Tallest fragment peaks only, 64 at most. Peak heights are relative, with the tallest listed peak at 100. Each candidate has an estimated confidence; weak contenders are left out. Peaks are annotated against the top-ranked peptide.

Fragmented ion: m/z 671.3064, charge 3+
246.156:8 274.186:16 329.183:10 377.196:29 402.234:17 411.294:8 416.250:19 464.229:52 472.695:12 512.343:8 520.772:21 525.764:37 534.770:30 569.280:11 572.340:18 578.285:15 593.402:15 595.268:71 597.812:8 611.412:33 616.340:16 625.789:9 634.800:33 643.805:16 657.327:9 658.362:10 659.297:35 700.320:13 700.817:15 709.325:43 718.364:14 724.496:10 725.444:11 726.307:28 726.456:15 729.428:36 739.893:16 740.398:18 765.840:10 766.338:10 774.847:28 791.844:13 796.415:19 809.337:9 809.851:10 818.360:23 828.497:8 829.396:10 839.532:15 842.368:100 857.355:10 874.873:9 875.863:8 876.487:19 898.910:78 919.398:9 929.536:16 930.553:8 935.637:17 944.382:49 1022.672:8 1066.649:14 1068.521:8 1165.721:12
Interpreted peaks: 246.156 [y2]; 329.183 [b3]; 377.196 [y3]; 464.229 [y4]; 472.695 [y8 2+]; 525.764 [b10-H2O 2+]; 534.770 [b10 2+]; 569.280 [b11-H2O 2+]; 578.285 [b11 2+]; 595.268 [y5]; 634.800 [b12-H2O 2+]; 643.805 [b12 2+]; 700.320 [b13-H2O 2+]; 700.817 [b13-NH3 2+]; 709.325 [b13 2+]; 726.307 [y6]; 765.840 [b14-H2O 2+]; 766.338 [b14-NH3 2+]; 774.847 [b14 2+]; 791.844 [y14 2+]; 809.851 [b15-NH3 2+]; 818.360 [b15 2+]; 842.368 [y15 2+]; 857.355 [y7]; 874.873 [b16-H2O 2+]; 898.910 [y16 2+]; 919.398 [b17 2+]; 944.382 [y8]; 1068.521 [b10]
Top hit: NTITTAEHTVSMMMSMAR
Confidence: very high, 99%
Other candidates: nothing close
Molecular formula: C80H138N24O28S4
Calculated monoisotopic mass: 2010.8995 Da
Intensity explained: 60%
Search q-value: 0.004
Observed mass: 2010.897 Da
Stretches of unproven order: N1-T2, T5-V10

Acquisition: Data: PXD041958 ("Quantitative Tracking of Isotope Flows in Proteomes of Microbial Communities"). The study develops a proteomic stable isotope probing method that identifies and quantifies 15N incorporation into thousands of proteins from microbial community samples. It was validated with acid mine drainage biofilm standards of known 15N enrichment and then used to follow 15N flow from established into regrowing biofilms over time. These runs are repeat injections of one dynamic SIP sample at the first time point. Conditions of this sample: organism: acid mine drainage microbial community; material: biofilm; time: time point 0; setting: laboratory bioreactor, 40 °C, aerobic. The sample was digested using trypsin. Peptides were fragmented with CID and the spectra were recorded on LTQ Orbitrap Velos.